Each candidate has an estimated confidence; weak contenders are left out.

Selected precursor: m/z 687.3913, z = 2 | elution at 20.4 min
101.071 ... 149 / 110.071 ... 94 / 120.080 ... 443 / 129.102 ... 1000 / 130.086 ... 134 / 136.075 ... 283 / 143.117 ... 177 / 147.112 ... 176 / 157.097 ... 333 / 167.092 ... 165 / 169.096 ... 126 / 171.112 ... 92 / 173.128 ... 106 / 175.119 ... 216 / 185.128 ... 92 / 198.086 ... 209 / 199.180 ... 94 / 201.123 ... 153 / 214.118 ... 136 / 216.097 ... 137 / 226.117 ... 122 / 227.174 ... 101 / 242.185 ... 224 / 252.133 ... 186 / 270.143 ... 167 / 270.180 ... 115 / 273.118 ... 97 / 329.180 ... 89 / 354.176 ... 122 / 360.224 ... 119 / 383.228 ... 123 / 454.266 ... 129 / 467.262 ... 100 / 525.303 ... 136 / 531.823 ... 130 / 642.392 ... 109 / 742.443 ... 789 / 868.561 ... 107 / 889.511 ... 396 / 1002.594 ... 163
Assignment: GVGSALFPATLAAAK
Probability: 99%
Mods: none; Theoretical neutral mass: 1372.7715 Da; Precursor mass error: -2.5 ppm; Share of listed intensity explained: 70%; Backbone bonds with an ion: 7 of 14; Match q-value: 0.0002; Neutral mass: 1372.768 Da
Annotated peaks: y1 (147.112), y4 (360.224), y8 (742.443), y9 (889.511), y10 (1002.594), b2 (157.097), b3 (214.118), y1-NH3 (130.086), y2-NH3 (201.123), b5-H2O (354.176), b6-H2O (467.262), a2 (129.102), internal PA (169.096), internal AL (185.128), internal GSA-H2O (198.086), internal GSA (216.097), internal PAT-H2O (252.133), internal PAT (270.143), internal GSAL (329.180), internal PATL (383.228), internal PATLA (454.266), internal PATLAA (525.303), immonium F (120.080)

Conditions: Enzymatic digestion was performed using trypsin. The instrument in this experiment was Q Exactive HF; ions were fragmented by HCD.